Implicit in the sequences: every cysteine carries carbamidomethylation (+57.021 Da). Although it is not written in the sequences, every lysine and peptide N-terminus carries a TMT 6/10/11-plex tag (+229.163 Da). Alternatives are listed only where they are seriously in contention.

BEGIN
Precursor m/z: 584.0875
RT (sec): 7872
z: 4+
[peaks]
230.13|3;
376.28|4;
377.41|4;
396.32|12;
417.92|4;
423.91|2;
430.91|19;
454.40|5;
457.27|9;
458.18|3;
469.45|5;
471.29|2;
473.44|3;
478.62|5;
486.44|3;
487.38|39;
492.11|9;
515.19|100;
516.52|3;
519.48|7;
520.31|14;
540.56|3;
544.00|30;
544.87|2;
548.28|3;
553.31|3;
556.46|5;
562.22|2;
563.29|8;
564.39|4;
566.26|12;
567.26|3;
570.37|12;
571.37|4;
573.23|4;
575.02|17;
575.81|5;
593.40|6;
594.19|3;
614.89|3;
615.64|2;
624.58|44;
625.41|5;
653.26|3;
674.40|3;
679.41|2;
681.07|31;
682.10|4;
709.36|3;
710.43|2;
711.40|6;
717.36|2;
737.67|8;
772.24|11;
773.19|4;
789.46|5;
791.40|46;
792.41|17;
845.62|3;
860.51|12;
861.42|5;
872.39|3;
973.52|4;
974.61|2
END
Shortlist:
  DAFPEAIIVKPSDIFGR 0.99
Chemical formula: C103[13C]8H175N23[15N]2O29
Monoisotopic mass: 2332.3197 Da
Precursor error: +0.5 ppm
Matched intensity: 55%
Bond coverage: 7 of 16
Protein: NADH dehydrogenase [ubiquinone] 1 alpha subcomplex subunit 9, mitochondrial (NDUFA9, Q16795)
Protein's organism: Homo sapiens
Measured neutral mass: 2332.321 Da
Fragment annotation: 791.40 y7, 396.32 y7++, 575.02 y8++, 624.58 y9++, 681.07 y10++, 737.67 y11++, 563.29 b3, 789.46 b5, 860.51 b6, 430.91 b6++, 973.52 b7, 487.38 b7++, 544.00 b8++, 772.24 b10++, 492.11 y4 or y11+++, 566.26 y8-H2O++ or y8-NH3++, 564.39 b3 M+1, 792.41 y7 M+1, 861.42 b6 M+1, 974.61 b7 M+1

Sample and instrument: The sample originates from Homo sapiens. The sample: fraction: 18. Digestion protease: trypsin. MS instrument: Orbitrap Fusion Lumos | fragmentation: CID. Low-resolution MS/MS; allow 0.5 m/z on fragment masses.